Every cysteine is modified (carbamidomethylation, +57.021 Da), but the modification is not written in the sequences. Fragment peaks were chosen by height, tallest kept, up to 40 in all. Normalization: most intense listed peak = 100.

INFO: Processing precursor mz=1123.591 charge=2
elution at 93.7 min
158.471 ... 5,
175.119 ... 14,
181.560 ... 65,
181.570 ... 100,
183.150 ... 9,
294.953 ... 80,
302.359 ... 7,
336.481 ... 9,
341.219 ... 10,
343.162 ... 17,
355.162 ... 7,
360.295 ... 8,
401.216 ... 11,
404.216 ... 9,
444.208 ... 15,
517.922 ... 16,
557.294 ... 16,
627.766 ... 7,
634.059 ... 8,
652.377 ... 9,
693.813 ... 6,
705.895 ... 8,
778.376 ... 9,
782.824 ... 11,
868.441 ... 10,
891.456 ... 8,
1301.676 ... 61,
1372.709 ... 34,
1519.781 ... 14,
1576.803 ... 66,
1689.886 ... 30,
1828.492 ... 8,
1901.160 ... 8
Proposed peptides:
- ITDGK[Acetyl]IGFAPAEILETFPER (prob. 0.85)
PTMs: acetylation on K5
Theoretical neutral mass: 2245.1630 Da
Matched intensity: 44%
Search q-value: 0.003
From protein: Bud site selection protein 14 (BUD14, P27637)
Residues: 302-321
Measured neutral mass: 2245.167 Da
Explained peaks:
158.471 ... 5 "unassigned",
175.119 ... 14 "y1",
181.560 ... 65 "unassigned",
181.570 ... 100 "unassigned",
183.150 ... 9 "unassigned",
294.953 ... 80 "unassigned",
302.359 ... 7 "unassigned",
336.481 ... 9 "unassigned",
341.219 ... 10 "internal GK[Acetyl]I",
343.162 ... 17 "internal DGK[Acetyl]",
355.162 ... 7 "unassigned",
360.295 ... 8 "unassigned",
401.216 ... 11 "y3",
404.216 ... 9 "unassigned",
444.208 ... 15 "internal TDGK[Acetyl]",
517.922 ... 16 "unassigned",
557.294 ... 16 "b5",
627.766 ... 7 "unassigned",
634.059 ... 8 "unassigned",
652.377 ... 9 "unassigned",
693.813 ... 6 "unassigned",
705.895 ... 8 "unassigned",
778.376 ... 9 "y6",
782.824 ... 11 "unassigned",
868.441 ... 10 "unassigned",
891.456 ... 8 "y7",
1301.676 ... 61 "y11",
1372.709 ... 34 "y12",
1519.781 ... 14 "y13",
1576.803 ... 66 "y14",
1689.886 ... 30 "y15",
1828.492 ... 8 "unassigned",
1901.160 ... 8 "unassigned"

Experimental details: organism=Saccharomyces cerevisiae. Recorded for this sample: material: cells; medium: medium lacking leucine and uracil. Digest: trypsin. Precursors were fragmented using HCD; instrument: Orbitrap Eclipse.